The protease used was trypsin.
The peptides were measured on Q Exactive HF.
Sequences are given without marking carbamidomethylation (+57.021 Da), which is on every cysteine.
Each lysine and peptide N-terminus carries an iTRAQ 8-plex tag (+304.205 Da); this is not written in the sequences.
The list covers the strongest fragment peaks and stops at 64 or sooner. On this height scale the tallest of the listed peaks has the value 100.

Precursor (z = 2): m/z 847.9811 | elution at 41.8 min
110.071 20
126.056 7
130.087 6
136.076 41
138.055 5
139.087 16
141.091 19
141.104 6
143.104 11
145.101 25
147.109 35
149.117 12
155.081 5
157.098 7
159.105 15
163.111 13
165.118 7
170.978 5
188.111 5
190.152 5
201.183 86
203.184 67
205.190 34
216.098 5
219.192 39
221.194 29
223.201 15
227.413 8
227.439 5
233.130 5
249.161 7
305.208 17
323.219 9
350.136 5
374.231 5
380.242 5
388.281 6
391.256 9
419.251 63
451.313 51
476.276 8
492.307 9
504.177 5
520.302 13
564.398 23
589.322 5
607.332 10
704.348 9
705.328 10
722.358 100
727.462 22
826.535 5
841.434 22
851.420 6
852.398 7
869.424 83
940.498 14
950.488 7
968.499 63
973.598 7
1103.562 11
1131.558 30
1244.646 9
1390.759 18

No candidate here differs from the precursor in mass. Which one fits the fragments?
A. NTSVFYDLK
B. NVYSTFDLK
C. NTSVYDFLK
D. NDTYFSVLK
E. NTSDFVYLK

The answer is E.

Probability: 99%
Peak identities: 136.076: immonium Y, 305.208: cleaved tag, 391.256: a1, 419.251: b1, 451.313: y1, 492.307: a2, 520.302: b2, 564.398: y2, 589.322: b3-18, 607.332: b3, 704.348: b4-18, 705.328: b4-17, 722.358: b4, 727.462: y3, 826.535: y4, 841.434: a5, 851.420: b5-18, 852.398: b5-17, 869.424: b5, 940.498: a6, 950.488: b6-18, 968.499: b6, 973.598: y5, 1103.562: a7, 1131.558: b7, 1244.646: b8